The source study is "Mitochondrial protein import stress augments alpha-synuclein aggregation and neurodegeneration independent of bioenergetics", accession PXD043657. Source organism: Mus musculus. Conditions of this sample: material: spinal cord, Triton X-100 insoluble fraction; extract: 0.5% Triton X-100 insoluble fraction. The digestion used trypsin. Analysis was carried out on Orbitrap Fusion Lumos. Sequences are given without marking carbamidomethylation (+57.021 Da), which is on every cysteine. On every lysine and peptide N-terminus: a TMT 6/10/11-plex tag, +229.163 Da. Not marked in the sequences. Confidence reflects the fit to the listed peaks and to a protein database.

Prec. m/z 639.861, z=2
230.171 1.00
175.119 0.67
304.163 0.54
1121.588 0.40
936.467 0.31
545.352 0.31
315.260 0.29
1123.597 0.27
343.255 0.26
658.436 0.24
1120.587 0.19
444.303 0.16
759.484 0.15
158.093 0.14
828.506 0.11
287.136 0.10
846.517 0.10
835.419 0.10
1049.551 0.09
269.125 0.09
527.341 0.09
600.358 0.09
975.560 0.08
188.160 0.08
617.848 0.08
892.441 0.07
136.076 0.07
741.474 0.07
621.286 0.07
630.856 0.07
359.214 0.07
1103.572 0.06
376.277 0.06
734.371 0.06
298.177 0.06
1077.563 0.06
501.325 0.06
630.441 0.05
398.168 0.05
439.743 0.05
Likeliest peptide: ITTLTSEER [0.99]
Modified residues: only the fixed ones
Elemental formula: C51[13C]4H96N13[15N]O20
Calculated mass: 1277.7030 Da
Intensity explained: 72%
Backbone bonds with an ion: 8 of 8
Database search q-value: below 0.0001
Protein match: Actin-associated protein FAM107A (Fam107a, Q78TU8)
Species: Mus musculus
Ion assignments: [(230.171, "whole tag"), (175.119, "y1"), (304.163, "y2"), (936.467, "y8"), (545.352, "b3"), (315.260, "a1"), (343.255, "b1"), (658.436, "b4"), (444.303, "b2"), (759.484, "b5"), (158.093, "y1-NH3"), (828.506, "b6-H2O"), (287.136, "y2-NH3"), (846.517, "b6"), (835.419, "y7"), (527.341, "b3-H2O"), (975.560, "b7"), (741.474, "b5-H2O"), (621.286, "y5"), (630.856, "precursor-H2O^2+"), (734.371, "y6"), (630.441, "a4")]